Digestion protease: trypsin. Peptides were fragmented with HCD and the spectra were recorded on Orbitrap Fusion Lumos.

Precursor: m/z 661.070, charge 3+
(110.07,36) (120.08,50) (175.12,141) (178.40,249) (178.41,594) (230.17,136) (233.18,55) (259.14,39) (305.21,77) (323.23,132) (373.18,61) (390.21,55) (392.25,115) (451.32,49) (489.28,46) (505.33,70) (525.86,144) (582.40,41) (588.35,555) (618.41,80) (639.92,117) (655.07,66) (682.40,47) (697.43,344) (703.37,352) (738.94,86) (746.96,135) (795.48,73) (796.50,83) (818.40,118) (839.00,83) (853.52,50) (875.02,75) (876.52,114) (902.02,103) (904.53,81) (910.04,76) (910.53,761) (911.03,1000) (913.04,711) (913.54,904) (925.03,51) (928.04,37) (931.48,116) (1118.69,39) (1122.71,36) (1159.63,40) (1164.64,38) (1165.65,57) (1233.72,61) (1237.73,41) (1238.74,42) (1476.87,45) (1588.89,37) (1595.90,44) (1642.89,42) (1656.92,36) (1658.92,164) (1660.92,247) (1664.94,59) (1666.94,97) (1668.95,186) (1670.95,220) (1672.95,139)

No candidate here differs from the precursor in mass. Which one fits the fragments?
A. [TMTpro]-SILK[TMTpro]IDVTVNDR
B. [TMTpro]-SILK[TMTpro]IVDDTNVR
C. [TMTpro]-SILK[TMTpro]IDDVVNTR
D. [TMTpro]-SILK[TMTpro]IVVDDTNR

The answer is C.

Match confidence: near certain, 99%
Fragment matches: 175.12 -> y1 +R; 390.21 -> y3 +NT; 489.28 -> y4 +V; 588.35 -> y5 +V; 703.37 -> y6 +D; 818.40 -> y7 +D; 931.48 -> y8 +I; 682.40 -> y9^2 +K[TMTpro]; 1476.87 -> y10 +L; 738.94 -> y10^2; 795.48 -> y11^2 +I; 392.25 -> b1 +[TMTpro]-S; 505.33 -> b2 +I; 618.41 -> b3 +L; 525.86 -> b4^2 +K[TMTpro]; 582.40 -> b5^2 +I; 639.92 -> b6^2 +D; 697.43 -> b7^2 +D; 746.96 -> b8^2 +V; 796.50 -> b9^2 +V; 853.52 -> b10^2 +N; 259.14 -> y2-NH3; 373.18 -> y3-NH3; 655.07 -> precursor-H2O^3; 305.21 -> cleaved tag